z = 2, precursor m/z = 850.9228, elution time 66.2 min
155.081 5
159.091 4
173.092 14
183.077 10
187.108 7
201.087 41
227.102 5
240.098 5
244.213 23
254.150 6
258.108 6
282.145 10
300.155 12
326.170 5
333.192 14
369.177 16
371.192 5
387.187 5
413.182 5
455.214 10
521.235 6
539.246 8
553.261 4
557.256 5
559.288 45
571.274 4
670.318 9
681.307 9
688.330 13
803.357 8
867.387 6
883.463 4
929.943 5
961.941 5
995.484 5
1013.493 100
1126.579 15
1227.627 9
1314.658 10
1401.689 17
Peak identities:
  333.192 y2
  559.288 y4
  688.330 y5
  803.357 y6
  1013.493 y8
  1126.579 y9
  1227.627 y10
  1314.658 y11
  1401.689 y12
  201.087 b2
  300.155 b3
  387.187 b4
  670.318 y5-H2O
  995.484 y8-H2O
  183.077 b2-H2O
  282.145 b3-H2O
  369.177 b4-H2O
  557.256 b6-H2O
  173.092 a2
  187.108 VS internal
  227.102 EP internal
  326.170 PLD internal
  413.182 PEW internal
  455.214 PLDE internal
  681.307 PLDEPE internal
  159.091 Imm-W
Ranked matches:
- EAVSSTLPLDEPEWK, probability 0.99
Error: +0.3 ppm
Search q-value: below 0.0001
Precursor neutral mass: 1699.831 Da

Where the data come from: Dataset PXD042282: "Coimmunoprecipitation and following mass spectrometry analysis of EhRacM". Sample from Entamoeba histolytica HM-1:IMSS. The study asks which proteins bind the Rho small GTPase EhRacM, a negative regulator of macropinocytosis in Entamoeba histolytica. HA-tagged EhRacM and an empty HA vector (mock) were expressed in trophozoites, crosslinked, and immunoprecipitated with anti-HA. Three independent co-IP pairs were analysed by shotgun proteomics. Conditions of this sample: strain: HM-1:IMSS; material: trophozoites; genotype: HA-EhRacM overexpression; treatment: DSP crosslinking; medium: BIS medium; extract: anti-HA co-immunoprecipitation eluate. Proteolysis was carried out with trypsin. The instrument used was Orbitrap Fusion Lumos.